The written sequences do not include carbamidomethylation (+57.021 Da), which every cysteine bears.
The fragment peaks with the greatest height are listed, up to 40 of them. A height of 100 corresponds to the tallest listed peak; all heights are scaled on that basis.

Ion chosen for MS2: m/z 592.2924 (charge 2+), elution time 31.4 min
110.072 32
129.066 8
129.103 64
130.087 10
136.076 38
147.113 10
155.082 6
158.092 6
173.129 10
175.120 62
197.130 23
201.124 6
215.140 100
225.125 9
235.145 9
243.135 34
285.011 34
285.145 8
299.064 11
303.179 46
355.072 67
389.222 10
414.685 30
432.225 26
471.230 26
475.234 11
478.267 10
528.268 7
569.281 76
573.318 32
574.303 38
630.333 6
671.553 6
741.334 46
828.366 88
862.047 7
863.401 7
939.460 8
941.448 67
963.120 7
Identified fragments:
Imm-H	110.072
y1-NH3+	158.092
int. LS-CO	173.129
y1+	175.120
int. LS	201.124
a2+	215.140
b2-H2O+	225.125
b2+	243.135
y2+	303.179
y7++	414.685
y3+	432.225
y8++	471.230
y4+	569.281
y6+	741.334
y7+	828.366
b8-H2O+	863.401
y8+	941.448
Candidate sequences:
* EILSGDHEQR, 99%
Modifications: none | Molecular formula: C48H78N16O19 | Calculated mass: 1182.5629 Da | Precursor error: +6.2 ppm | Explained intensity: 61% | Cleavages seen: 7 of 9 | Source protein: La-related protein 7 (LARP7, Q4G0J3) | Protein's organism: Homo sapiens | Residues the ladder does not order: E1-I2, G5-D6

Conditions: Derived from Homo sapiens. Ion dissociation was performed by HCD.